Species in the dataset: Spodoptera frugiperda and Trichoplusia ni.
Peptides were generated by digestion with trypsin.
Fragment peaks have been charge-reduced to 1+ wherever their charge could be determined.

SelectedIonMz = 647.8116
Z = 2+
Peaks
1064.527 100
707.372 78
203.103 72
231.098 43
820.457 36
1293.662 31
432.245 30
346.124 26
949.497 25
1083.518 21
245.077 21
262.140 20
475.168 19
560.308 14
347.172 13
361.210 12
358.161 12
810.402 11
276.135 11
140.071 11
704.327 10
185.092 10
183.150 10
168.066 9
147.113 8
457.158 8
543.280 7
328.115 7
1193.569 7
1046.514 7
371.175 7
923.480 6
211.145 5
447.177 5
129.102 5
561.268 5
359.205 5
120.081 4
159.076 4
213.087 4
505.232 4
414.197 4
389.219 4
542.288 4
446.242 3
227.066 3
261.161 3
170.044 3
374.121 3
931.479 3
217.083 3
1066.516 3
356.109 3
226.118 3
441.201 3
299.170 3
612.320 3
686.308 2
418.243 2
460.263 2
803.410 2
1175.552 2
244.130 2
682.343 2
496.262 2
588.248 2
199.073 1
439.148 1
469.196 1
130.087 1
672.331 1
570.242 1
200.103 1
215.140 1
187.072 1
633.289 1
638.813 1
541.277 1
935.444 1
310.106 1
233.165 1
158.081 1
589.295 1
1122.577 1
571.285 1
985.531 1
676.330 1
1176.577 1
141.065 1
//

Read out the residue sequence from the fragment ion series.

The precursor m/z of 647.8116 at charge 2+ translates to a neutral mass of 1293.609 Da.

y ladder (C-terminus first), start = water + proton (19.018):
y1 147.113: +128.095 = K
y2 262.140: +115.027 = D
y3 361.210: +99.070 = V
y4 432.245: +71.035 = A
y5 560.308: +128.063 = Q
y6 707.372: +147.064 = F
y7 820.457: +113.085 = L/I
y8 949.497: +129.040 = E
y9 1064.527: +115.030 = D
y10 1193.569: +129.042 = E
From the final y ion to the full peptide (MH+): 101.05 = T

In the b series, reading runs from the N-terminus and begins at a proton (1.007):
b2 231.098: +230.091 = a gap consistent with E + T, or M + V
b3 346.124: +115.026 = D
b4 475.168: +129.044 = E
b5 588.248: +113.080 = L/I

matched_peptide = TEDEIFQAVDK; calculated_mass = 1293.609 Da. The steps do not tell L from I, so the letters chosen there are not shown by the ladders.

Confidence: 0.99
Peak annotations: 1064.527 is y9, 707.372 is y6, 203.103 is a2, 231.098 is b2, 820.457 is y7, 432.245 is y4, 346.124 is b3, 949.497 is y8, 245.077 is internal ED, 262.140 is y2, 475.168 is b4, 560.308 is y5, 347.172 is internal FQA, 361.210 is y3, 358.161 is internal DEI, 276.135 is internal FQ, 147.113 is y1, 457.158 is b4-H2O, 543.280 is y5-NH3, 328.115 is b3-H2O, 1193.569 is y10, 1046.514 is y9-H2O, 129.102 is y1-H2O, 120.081 is imm(F), 213.087 is b2-H2O, 505.232 is internal DEIF, 414.197 is internal QAVD, 389.219 is internal IFQ, 542.288 is y5-H2O, 446.242 is internal FQAV, 227.066 is internal ED-H2O, 261.161 is internal IF, 374.121 is internal EDE, 217.083 is internal ED-CO, 356.109 is internal EDE-H2O, 299.170 is internal QAV, 1175.552 is y10-H2O, 244.130 is y2-H2O, 588.248 is b5, 130.087 is y1-NH3, 570.242 is b5-H2O, 200.103 is internal QA, 638.813 is p-H2O++, 233.165 is internal IF-CO